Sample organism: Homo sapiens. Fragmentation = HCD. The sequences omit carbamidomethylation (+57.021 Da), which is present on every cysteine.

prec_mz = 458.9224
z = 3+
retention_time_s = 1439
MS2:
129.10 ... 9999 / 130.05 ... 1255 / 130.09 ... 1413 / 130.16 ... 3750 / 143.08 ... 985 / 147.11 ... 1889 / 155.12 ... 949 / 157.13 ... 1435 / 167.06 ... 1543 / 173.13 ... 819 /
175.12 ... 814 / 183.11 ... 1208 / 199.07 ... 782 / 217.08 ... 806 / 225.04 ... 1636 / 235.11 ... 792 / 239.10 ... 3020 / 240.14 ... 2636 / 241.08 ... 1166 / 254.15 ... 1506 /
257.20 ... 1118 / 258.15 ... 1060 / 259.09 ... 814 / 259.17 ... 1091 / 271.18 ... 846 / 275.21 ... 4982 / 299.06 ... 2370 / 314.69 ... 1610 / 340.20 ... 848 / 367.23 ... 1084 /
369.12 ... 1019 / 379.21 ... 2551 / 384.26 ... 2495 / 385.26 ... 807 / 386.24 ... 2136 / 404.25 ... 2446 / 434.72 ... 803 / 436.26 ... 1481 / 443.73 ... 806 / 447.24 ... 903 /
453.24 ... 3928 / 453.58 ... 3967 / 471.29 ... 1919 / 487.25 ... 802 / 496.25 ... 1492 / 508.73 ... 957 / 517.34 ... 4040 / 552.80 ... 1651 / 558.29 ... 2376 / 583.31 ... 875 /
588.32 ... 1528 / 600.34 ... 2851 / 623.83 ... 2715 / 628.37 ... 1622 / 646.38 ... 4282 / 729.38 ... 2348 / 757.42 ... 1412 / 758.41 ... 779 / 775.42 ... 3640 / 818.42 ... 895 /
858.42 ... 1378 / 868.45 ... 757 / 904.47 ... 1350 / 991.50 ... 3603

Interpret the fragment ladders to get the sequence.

Neutral precursor mass: 1373.745 Da, from m/z 458.9224 at charge 3+.

y series, read from the C-terminus, beginning at water plus a proton (19.018):
y1 147.11: +128.09 = K
y2 275.21: +128.10 = K
y3 404.25: +129.04 = E
y4 517.34: +113.09 = L/I
y5 646.38: +129.04 = E
y6 775.42: +129.04 = E
y7 904.47: +129.05 = E
y8 991.50: +87.03 = S
Step from the last y ion to MH+: 383.25 = an unresolved gap

Starting from a proton (1.007), the b series reads from the N-terminus:
b(n) 271.18: +270.17 = an unresolved gap
b(n) 384.26: +113.08 = L/I
b(n) 471.29: +87.03 = S
b(n) 600.34: +129.05 = E
b(n) 729.38: +129.04 = E
b(n) 858.42: +129.04 = E

The steps fix <gap 270.17>LSEEELEKK, where a mass stands for residues that they leave open. L is written for L/I.

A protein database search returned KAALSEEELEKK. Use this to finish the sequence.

270.17 = KAA (calculated 270.169)
The whole peptide comes to 1373.740 Da, against 1373.745 measured.

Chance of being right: 0.99
Peak assignments:
y_1: 147.11
y_2: 275.21
y_3: 404.25
y_4: 517.34
y_4²⁺: 259.17
y_5: 646.38
y_6: 775.42
y_7: 904.47
y_8: 991.50
y_8²⁺: 496.25
y_9²⁺: 552.80
y_10²⁺: 588.32
y_11²⁺: 623.83
b_3: 271.18
b_4: 384.26
b_5: 471.29
b_6: 600.34
b_7: 729.38
b_8: 858.42
y_1-H2O: 129.10
y_1-NH3: 130.09
y_2-H2O: 257.20
y_3-H2O: 386.24
y_5-H2O: 628.37
y_5-H2O²⁺: 314.69
y_6-H2O: 757.42
y_6-NH3: 758.41
y_6-H2O²⁺: 379.21
y_7-H2O²⁺: 443.73
y_8-H2O²⁺: 487.25
b_2-NH3: 183.11
b_3-NH3: 254.15
b_4-NH3: 367.23
b_6-NH3: 583.31
int AA: 143.08
int SE-H2O: 199.07
int SE: 217.08
int EK-H2O: 240.14
int EE-H2O: 241.08
int EK: 258.15
int EE: 259.09